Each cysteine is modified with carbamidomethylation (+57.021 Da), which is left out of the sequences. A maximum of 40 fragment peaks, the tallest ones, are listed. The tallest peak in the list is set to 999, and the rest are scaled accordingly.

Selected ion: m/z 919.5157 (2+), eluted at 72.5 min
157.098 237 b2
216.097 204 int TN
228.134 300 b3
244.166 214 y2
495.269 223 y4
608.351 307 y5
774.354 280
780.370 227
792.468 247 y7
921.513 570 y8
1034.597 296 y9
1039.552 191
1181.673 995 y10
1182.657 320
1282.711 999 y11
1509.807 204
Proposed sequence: GVATNLTFLEAIINHPK
Reliability: confident, 99%
Modifications: none | Elemental formula: C84H136N22O24 | Theoretical neutral mass: 1837.0098 Da | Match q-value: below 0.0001 | Taxon: Brucella abortus | Measured neutral mass: 1837.017 Da | Residues the ladder does not order: G1-V2, T4-L6, A11-I12, N14-H15, P16-K17

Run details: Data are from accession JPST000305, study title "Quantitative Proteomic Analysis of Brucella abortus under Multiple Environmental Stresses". The material is from Brucella abortus. Brucella abortus was exposed for 3 h to seven single stresses (serum, nutrient starvation, acid/heat/salt/osmotic, peroxide/nitric oxide, oxygen deficiency, iron limitation, polymyxin B) and a combined multi-stress, then compared with a control grown in tryptic soy broth. Label-free proteomics quantified the proteome changes, with two biological and two technical replicates per condition. Sample conditions: strain: 104-M; material: cells. Digestion: trypsin. Instrument used: Q Exactive.